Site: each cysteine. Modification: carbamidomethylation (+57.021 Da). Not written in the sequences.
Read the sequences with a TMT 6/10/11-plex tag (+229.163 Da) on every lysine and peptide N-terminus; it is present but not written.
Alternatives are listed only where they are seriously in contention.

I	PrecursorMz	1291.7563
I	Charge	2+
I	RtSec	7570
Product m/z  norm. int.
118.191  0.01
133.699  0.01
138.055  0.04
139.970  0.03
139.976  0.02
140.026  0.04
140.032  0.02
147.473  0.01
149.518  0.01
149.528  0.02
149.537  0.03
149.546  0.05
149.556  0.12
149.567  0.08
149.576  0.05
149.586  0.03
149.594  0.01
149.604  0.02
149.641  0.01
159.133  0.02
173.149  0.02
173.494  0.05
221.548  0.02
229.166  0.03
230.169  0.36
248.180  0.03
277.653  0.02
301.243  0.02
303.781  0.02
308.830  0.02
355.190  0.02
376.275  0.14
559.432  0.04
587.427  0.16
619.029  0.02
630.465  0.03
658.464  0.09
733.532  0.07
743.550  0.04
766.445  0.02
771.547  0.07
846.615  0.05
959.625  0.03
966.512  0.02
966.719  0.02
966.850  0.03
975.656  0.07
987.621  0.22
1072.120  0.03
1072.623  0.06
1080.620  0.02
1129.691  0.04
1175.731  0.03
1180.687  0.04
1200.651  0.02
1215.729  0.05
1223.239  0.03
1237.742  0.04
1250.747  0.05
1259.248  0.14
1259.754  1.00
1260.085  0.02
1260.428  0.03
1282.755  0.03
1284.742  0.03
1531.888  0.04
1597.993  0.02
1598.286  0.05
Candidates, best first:
- KAITDAAMM[Oxidation]AEELKK (confidence 50%)
- KAITDAAM[Oxidation]MAEELKK (confidence 45%)
The site of the modification is ambiguous.
Precursor neutral mass: 2581.498 Da
Fragment ions for the first candidate: parent-64(2+) (1259.754) | cleaved tag (230.169) | b5 (987.621) | b1 (587.427) | y1 (376.275) | b2 (658.464) | b3 (771.547) | y2 (733.532) | y4 (975.656) | y3 (846.615) | b7 (1129.691) | a1 (559.432) | a3 (743.550) | y10-64 (1531.888) | a2 (630.465) | parent-18(2+) (1282.755) | y6 (1175.731) | a5 (959.625)

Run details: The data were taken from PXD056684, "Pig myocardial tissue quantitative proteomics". Source organism: Sus scrofa domesticus. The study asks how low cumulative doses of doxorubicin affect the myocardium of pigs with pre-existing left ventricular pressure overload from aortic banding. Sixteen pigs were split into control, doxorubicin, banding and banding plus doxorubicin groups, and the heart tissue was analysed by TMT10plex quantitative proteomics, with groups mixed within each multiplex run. The protease used was trypsin. The measurements used Orbitrap Fusion as the mass spectrometer and HCD for fragmentation.